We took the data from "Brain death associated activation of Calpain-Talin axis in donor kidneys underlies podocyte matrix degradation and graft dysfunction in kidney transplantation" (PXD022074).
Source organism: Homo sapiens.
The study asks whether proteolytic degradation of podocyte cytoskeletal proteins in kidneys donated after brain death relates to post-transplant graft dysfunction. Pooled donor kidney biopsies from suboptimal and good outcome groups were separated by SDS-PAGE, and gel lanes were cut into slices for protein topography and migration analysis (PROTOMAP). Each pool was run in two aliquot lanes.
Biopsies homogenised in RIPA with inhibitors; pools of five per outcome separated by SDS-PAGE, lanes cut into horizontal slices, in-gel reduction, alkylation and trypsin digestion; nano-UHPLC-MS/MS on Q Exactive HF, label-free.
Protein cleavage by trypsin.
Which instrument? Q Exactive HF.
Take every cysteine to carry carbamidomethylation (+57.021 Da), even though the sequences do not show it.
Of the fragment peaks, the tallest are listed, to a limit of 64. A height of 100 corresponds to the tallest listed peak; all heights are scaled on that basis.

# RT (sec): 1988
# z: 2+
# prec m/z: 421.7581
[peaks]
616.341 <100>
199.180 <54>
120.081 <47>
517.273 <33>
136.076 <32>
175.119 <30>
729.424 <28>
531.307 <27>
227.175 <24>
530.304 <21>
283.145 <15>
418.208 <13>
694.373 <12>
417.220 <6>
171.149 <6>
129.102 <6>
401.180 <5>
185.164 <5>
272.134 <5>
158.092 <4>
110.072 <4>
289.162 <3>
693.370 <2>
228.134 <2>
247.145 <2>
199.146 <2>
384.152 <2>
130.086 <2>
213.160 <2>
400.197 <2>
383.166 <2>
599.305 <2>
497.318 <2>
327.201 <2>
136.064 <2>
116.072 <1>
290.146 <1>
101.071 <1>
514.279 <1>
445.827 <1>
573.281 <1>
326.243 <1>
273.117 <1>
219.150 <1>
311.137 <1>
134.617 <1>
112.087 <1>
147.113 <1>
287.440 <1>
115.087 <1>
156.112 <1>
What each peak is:
mz,ion
101.071,imm Q
112.087,imm R-NH3
158.092,y1-NH3+
171.149,internal VV-CO
175.119,y1+
185.164,internal LV-CO
199.146,internal VV
199.180,a2+
213.160,internal LV
227.175,b2+
228.134,internal VQ
272.134,y2-H2O+
273.117,y2-NH3+
290.146,y2+
326.243,b3+
327.201,internal VVQ
400.197,y3-H2O+
401.180,y3-NH3+
418.208,y3+
517.273,y4+
616.341,y5+
729.424,y6+
Peptide call: ILVVQDR, probability 0.99
PTMs: none
Elemental formula: C37H67N11O11
Mass error: -0.6 ppm
Intensity explained: 61%
Cleavages seen: 6 of 6
Source protein: Nucleoside diphosphate-linked moiety X motif 6 (NUDT6, P53370)
Species: Homo sapiens
Measured neutral mass: 841.502 Da